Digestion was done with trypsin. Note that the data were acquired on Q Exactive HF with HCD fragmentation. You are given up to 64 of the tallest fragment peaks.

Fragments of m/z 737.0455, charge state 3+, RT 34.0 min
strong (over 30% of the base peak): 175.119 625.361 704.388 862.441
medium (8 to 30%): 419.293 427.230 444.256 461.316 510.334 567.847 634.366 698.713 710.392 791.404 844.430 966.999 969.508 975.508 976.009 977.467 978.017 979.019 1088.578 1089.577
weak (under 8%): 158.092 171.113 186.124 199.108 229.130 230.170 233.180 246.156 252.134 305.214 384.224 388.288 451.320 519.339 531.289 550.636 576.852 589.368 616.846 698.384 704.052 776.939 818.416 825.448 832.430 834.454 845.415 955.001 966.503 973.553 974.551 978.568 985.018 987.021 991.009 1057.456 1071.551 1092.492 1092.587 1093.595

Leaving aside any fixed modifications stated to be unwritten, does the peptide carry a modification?
Yes, list a TMTpro tag on the N-terminus, a TMTpro tag on K2 and phosphorylation on S4.

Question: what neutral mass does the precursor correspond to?
2208.115 Da [(m/z − 1.00728) × 3].

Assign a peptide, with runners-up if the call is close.
(+304.21)-RK(+304.21)GS(+79.97)DDAPYSPTAR (confidence 99%)

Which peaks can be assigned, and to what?
158.092: y1-NH3, 171.113: int(PT-CO), 175.119: y1, 199.108: int(PT), 229.130: y2-NH3, 246.156: y2, 305.214: whole tag, 427.230: y4-NH3, 444.256: y4, 461.316: b1, 510.334: b4-H3PO4++, 531.289: y5, 567.847: b5-H3PO4++, 625.361: b6-H3PO4++, 704.388: p-H3PO4+++, 791.404: y7, 834.454: b10-H3PO4++, 844.430: y8-H2O, 845.415: y8-NH3, 862.441: y8, 977.467: y9, 1092.492: y10

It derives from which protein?
Lysine-specific demethylase PHF2 (Phf2, Q9WTU0), residues 890 to 903.